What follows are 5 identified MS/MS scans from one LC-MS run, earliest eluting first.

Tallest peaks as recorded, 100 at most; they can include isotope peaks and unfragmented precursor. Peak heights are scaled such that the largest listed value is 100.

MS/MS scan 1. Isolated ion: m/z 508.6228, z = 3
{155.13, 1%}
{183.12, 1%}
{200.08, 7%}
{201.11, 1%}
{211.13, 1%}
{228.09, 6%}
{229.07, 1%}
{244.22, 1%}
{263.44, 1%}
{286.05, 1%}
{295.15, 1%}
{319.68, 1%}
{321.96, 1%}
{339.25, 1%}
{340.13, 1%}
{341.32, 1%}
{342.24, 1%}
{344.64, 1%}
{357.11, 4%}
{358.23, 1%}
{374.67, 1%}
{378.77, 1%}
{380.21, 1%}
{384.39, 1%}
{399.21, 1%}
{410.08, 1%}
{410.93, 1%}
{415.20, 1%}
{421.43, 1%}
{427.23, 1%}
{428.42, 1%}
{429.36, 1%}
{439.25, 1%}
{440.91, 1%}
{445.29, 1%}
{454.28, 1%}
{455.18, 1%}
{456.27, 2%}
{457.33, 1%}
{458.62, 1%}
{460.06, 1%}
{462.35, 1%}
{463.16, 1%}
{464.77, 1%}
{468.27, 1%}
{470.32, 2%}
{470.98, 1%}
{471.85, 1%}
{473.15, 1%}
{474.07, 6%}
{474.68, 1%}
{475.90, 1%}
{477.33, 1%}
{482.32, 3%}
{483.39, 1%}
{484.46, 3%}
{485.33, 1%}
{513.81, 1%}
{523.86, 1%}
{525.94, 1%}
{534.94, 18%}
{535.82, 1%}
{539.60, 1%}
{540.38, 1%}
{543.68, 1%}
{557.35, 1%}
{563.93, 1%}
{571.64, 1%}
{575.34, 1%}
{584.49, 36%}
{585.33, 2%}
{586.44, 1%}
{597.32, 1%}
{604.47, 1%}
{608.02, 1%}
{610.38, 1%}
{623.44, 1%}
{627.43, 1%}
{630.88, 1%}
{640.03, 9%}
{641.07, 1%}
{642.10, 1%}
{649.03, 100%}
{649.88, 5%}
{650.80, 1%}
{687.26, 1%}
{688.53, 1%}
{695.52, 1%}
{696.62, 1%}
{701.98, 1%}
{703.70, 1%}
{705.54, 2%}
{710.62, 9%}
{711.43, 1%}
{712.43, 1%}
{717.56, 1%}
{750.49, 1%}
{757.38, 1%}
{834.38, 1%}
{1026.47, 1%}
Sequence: NLEVTSIERPLPR (prob. 99%)
Mods: none; Elemental formula: C66H114N20O21; Observed mass: 1522.847 Da
Assigned peaks: 200.08 = a2+; 228.09 = b2+; 357.11 = b3+; 358.23 = b3+ isotope; 456.27 = b4+; 457.33 = b4+ isotope; 482.32 = y4+; 483.39 = y4+ isotope; 484.46 = y8++; 534.94 = y9++; 584.49 = y10++; 640.03 = y11-H2O++; 649.03 = y11++

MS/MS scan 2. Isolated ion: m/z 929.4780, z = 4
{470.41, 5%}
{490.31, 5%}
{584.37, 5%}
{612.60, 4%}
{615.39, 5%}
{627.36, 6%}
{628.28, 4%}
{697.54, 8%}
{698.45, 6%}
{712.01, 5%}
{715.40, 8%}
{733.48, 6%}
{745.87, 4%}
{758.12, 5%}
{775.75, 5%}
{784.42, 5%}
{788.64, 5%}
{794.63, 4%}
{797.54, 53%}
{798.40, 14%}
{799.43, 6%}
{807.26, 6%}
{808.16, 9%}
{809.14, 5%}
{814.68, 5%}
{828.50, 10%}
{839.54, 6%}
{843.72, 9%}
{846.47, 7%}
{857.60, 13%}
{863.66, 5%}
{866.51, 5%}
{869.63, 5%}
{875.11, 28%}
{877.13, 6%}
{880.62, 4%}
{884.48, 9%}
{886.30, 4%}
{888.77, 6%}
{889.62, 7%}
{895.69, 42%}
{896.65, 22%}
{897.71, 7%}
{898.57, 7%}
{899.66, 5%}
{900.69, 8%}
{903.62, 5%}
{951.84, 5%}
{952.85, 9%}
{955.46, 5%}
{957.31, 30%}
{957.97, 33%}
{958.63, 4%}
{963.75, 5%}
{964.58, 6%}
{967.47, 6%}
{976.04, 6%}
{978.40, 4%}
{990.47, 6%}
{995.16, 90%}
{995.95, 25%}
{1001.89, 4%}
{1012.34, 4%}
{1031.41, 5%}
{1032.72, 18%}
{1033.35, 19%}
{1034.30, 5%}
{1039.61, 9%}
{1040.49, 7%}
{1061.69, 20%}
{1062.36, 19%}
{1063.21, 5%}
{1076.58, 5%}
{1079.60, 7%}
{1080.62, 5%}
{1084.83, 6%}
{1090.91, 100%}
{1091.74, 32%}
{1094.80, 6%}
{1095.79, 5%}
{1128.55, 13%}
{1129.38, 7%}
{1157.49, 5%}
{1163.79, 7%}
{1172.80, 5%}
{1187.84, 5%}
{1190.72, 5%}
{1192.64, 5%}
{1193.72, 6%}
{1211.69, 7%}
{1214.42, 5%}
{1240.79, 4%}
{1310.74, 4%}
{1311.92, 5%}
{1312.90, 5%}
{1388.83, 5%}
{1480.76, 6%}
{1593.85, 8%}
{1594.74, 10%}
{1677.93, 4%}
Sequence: SGTSISSLISC[+57.0215]PVTHGEVLPVPGEVTALEVAHVDEK (prob. 99%)
Mods: carbamidomethylation on C11; Elemental formula: C161H264N42O56S; Observed mass: 3713.883 Da
Assigned peaks: 490.31 = y4+; 627.36 = y5+; 715.40 = b8-H2O+; 733.48 = b8+; 797.54 = y7+; 798.40 = y7+ isotope; 828.50 = b9-H2O+; 846.47 = b9+; 857.60 = b17++; 875.11 = y25+++; 895.69 = y17++; 957.31 = y27+++; 995.16 = y28+++; 1032.72 = y29+++; 1039.61 = y9+; 1040.49 = y9+ isotope; 1061.69 = b21++ or y30+++; 1090.91 = y31+++; 1094.80 = y21++; 1128.55 = y32+++; 1190.72 = b12+; 1211.69 = y11+; 1310.74 = y12+; 1311.92 = y25++; 1593.85 = y15+; 1594.74 = y15+ isotope

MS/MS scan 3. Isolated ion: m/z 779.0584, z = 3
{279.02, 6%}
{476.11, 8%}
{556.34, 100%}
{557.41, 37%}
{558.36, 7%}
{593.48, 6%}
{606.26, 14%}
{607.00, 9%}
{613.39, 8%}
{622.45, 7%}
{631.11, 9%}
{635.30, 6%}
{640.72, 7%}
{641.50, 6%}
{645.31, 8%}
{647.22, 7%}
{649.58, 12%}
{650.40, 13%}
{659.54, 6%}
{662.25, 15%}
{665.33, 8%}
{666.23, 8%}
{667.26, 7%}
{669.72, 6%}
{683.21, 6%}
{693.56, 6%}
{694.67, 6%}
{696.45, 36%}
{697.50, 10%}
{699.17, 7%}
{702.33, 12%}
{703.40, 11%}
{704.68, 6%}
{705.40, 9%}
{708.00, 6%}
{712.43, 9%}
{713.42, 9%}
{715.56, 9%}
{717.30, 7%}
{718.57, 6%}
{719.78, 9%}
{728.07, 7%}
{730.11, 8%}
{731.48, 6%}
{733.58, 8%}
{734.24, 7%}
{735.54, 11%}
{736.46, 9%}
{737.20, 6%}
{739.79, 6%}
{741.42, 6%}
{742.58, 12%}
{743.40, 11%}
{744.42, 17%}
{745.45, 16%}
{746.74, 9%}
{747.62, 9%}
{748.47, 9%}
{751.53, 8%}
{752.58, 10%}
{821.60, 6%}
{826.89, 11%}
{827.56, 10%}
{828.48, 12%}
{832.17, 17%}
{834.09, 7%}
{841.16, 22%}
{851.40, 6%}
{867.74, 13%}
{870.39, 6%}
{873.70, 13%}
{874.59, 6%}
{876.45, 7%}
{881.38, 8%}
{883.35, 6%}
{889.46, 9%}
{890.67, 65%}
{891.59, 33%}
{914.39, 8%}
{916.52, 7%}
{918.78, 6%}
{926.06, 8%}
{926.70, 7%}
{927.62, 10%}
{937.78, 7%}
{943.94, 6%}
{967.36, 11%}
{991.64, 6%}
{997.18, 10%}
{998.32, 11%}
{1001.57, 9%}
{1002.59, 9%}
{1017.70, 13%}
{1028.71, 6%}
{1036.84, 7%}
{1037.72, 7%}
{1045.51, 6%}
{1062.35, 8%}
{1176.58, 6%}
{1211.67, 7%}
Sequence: AIM[+15.9949]EGLQSSIESFVDGVPGVGAR (prob. 90%)
Mods: oxidation on M3; Elemental formula: C100H163N27O35S; Observed mass: 2334.153 Da
Assigned peaks: 556.34 = y6+; 557.41 = y6+ isotope; 613.39 = b6-H2O+; 645.31 = y13++; 696.45 = b13-H2O++; 702.33 = y14++; 705.40 = b13++; 712.43 = y8+; 741.42 = b7-H2O+; 827.56 = y9+; 828.48 = b8-H2O+; 841.16 = b16++; 890.67 = b17++; 926.70 = y10+; 967.36 = b19++; 1045.51 = b21++

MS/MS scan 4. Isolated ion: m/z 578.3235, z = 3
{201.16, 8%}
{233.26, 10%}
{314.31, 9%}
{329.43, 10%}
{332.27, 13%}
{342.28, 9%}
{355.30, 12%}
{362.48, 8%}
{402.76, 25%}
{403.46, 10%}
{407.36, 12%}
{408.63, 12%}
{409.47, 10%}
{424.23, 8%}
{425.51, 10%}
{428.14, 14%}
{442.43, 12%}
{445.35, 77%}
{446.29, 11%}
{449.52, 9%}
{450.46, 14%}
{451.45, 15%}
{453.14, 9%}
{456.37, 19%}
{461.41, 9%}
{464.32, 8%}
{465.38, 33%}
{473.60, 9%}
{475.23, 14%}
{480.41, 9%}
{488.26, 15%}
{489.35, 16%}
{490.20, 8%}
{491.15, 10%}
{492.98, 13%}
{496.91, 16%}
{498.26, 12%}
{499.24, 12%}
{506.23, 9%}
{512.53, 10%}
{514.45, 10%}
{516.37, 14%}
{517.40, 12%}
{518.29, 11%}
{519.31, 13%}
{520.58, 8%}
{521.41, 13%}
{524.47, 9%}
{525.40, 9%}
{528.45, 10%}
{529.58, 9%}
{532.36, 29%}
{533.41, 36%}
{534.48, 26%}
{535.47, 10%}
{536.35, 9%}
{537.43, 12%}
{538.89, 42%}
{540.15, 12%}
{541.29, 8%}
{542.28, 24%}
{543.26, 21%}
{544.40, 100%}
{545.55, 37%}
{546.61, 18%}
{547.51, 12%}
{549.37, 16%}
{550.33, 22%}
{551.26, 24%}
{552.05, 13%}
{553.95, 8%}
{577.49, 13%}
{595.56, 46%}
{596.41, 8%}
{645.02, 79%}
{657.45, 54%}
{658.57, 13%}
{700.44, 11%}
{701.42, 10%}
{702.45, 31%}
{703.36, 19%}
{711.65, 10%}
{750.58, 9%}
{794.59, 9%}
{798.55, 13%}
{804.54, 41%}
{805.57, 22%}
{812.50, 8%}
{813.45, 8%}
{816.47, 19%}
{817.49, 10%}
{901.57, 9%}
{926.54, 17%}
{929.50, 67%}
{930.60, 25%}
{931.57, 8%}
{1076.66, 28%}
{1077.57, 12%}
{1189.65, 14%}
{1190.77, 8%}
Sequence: IPELM[+15.9949]DTIFLVLQGK (prob. 99%)
Mods: oxidation on M5; Elemental formula: C80H133N17O23S; Observed mass: 1731.949 Da
Assigned peaks: 329.43 = y6++; 332.27 = y3+; 402.76 = y7++; 445.35 = y4+; 446.29 = y4+ isotope; 465.38 = b8++; 538.89 = b9++; 544.40 = y5+; 545.55 = y5+ isotope; 595.56 = b10++; 645.02 = b11++; 657.45 = y6+; 658.57 = y6+ isotope; 804.54 = y7+; 805.57 = y7+ isotope; 816.47 = b7+; 817.49 = b7+ isotope; 929.50 = b8+; 930.60 = b8+ isotope; 1076.66 = b9+; 1077.57 = b9+ isotope; 1189.65 = b10+; 1190.77 = b10+ isotope

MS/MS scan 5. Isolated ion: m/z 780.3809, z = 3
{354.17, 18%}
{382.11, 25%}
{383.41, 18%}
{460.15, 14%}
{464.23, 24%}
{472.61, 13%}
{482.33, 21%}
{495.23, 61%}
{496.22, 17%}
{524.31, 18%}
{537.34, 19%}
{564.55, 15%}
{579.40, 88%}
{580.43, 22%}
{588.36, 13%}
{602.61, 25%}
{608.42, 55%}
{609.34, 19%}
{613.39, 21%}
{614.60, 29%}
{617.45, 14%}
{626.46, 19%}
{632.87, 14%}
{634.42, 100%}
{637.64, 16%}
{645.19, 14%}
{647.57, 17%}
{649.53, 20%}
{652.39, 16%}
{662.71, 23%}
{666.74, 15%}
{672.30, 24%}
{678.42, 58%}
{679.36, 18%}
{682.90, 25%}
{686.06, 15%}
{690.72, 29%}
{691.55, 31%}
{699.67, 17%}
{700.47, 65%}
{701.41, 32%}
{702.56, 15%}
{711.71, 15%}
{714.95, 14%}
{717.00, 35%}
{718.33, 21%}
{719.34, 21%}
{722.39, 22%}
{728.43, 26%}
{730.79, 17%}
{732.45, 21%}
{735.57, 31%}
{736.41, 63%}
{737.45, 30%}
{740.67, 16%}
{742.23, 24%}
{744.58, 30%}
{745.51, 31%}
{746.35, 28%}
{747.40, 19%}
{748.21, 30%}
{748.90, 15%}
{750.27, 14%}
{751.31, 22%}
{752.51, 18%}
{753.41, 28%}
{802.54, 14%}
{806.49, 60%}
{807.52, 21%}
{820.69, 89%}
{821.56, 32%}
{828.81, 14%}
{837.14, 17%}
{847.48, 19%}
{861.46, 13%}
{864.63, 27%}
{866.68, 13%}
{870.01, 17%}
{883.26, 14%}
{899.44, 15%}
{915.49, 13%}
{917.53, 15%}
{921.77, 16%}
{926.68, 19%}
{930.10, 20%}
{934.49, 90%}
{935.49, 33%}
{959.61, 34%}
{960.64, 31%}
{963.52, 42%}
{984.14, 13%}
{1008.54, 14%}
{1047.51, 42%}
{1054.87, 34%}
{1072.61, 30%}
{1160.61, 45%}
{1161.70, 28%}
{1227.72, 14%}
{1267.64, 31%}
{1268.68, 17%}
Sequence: VMSGLLVGAMLPYC[+57.0215]FSAFTM[+15.9949]K (prob. 90%)
Mods: carbamidomethylation on C14 and oxidation on M20; Elemental formula: C106H167N23O28S4; Observed mass: 2338.121 Da
Assigned peaks: 524.31 = y4-H2O+; 613.39 = y5+; 634.42 = y10++; 700.47 = y6+ or b7+; 820.69 = y14++ or b15++; 847.48 = y7+; 870.01 = y15++; 899.44 = b17++; 926.68 = y16++; 959.61 = b10+; 1072.61 = b11+; 1267.64 = y10+; 1268.68 = y10+ isotope

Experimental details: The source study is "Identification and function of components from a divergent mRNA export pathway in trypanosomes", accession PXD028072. This sample is of Trypanosoma cruzi Dm28c origin. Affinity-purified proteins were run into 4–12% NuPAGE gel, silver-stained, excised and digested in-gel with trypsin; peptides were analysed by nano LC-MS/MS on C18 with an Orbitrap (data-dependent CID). Recorded for this sample: strain: Dm28c; genotype: wild type. The peptides come from proteins digested with trypsin. Spectrometer: LTQ Orbitrap XL ETD. Fragment m/z values are accurate only to about 0.5.